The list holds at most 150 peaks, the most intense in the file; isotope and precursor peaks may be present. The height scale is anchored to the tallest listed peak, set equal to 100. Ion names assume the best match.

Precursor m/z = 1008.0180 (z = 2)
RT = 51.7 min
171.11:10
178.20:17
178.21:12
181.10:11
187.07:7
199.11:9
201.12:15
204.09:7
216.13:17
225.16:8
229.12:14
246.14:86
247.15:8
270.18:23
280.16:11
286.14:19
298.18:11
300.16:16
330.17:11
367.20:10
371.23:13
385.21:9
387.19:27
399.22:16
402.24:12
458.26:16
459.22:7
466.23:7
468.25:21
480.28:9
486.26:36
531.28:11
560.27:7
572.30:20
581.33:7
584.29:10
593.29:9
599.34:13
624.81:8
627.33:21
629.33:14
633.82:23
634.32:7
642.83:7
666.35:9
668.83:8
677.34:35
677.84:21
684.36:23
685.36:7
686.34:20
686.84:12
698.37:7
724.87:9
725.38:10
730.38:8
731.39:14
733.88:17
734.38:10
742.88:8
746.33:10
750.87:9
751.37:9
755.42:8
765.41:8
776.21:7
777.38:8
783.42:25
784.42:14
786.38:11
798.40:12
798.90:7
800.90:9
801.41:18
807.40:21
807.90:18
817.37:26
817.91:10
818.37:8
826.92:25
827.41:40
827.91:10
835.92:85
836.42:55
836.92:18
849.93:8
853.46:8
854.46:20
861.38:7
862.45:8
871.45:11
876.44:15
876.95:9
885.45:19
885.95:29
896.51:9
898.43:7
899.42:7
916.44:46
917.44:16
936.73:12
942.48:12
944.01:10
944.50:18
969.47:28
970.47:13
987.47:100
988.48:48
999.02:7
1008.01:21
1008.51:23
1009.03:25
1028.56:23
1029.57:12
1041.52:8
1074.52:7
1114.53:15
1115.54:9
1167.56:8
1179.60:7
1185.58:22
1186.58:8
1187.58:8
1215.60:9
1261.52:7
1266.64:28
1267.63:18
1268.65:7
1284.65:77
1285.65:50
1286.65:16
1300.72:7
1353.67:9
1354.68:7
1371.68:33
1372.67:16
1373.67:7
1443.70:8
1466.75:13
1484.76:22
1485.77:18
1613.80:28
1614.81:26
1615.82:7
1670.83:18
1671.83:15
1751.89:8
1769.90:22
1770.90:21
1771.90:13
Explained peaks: 246.14 y(2) +IN; 402.24 y(4) +GV; 531.28 y(5) +E; 731.39 y(7) +SL; 1028.56 y(10) +PTV; 171.11 b(2) +AV; 572.30 b(6); 629.33 b(7) +G; 730.38 b(8) +T; 801.41 b(9) +A; 916.44 b(10) +D; 987.47 b(11) +A; 1185.58 b(13) +PT; 593.29 b(13)(2+); 1284.65 b(14) +V; 642.83 b(14)(2+); 1371.68 b(15) +S; 686.34 b(15)(2+); 1484.76 b(16) +L; 742.88 b(16)(2+); 1613.80 b(17) +E; 807.40 b(17)(2+); 1670.83 b(18) +G; 835.92 b(18)(2+); 1769.90 b(19) +V; 885.45 b(19)(2+); 229.12 y(2)-17; 385.21 y(4)-17; 627.33 y(6)-17; 898.43 b(10)-18; 899.42 b(10)-17; 969.47 b(11)-18; 1167.56 b(13)-18; 584.29 b(13)-18(2+); 1266.64 b(14)-18; 633.82 b(14)-18(2+); 1353.67 b(15)-18; 677.34 b(15)-18(2+); 1466.75 b(16)-18; 733.88 b(16)-18(2+); 798.40 b(17)-18(2+); 826.92 b(18)-18(2+); 827.41 b(18)-17(2+); 1751.89 b(19)-18; 876.44 b(19)-18(2+); 999.02 precursor-18(2+); 181.10 int(PT-18); 187.07 int(GE); 199.11 int(PT); 201.12 int(TV); 216.13 int(SK); 270.18 int(GVI); 280.16 int(PTV-18); 286.14 int(EGV); 298.18 int(PTV); 300.16 int(LEG); 330.17 int(SLE); 387.19 int(SLEG); 399.22 int(LEGV); 247.15 y(2) 13C; 634.32 b(14)-18(2+) 13C; 677.84 b(15)-18(2+) 13C; 686.84 b(15)(2+) 13C; 734.38 b(16)-18(2+) 13C; 798.90 b(17)-18(2+) 13C; 807.90 b(17)(2+) 13C; 827.91 b(18)-17(2+) 13C; 836.42 b(18)(2+) 13C; 836.92 b(18)(2+) 13C2; 876.95 b(19)-18(2+) 13C; 885.95 b(19)(2+) 13C; 917.44 b(10) 13C; 970.47 b(11)-18 13C; 988.48 b(11) 13C; 1029.57 y(10) 13C; 1186.58 b(13) 13C; 1187.58 b(13) 13C2; 1267.63 b(14)-18 13C; 1285.65 b(14) 13C; 1286.65 b(14) 13C2; 1372.67 b(15) 13C; 1373.67 b(15) 13C2; 1485.77 b(16) 13C; 1614.81 b(17) 13C; 1615.82 b(17) 13C2; 1671.83 b(18) 13C; 1770.90 b(19) 13C; 1771.90 b(19) 13C2
Hits:
* AVSKGEGTADAPTVSLEGVIN	0.99
Mods: none
Chemical formula: C85H143N23O33
Precursor error: -0.2 ppm
Matched intensity: 72%
Cleavages seen: 14 of 20
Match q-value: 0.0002
Precursor neutral mass: 2014.021 Da
Residues the ladder does not order: A1-V2, S3-E6, P12-T13, I20-N21

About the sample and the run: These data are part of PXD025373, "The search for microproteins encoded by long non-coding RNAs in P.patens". The sample comes from Physcomitrium patens. Conditions of this sample: material: gametophore; extract: endogenous peptides. The peptides were measured without protease digestion. Instrument: Q Exactive HF (fragmentation by HCD).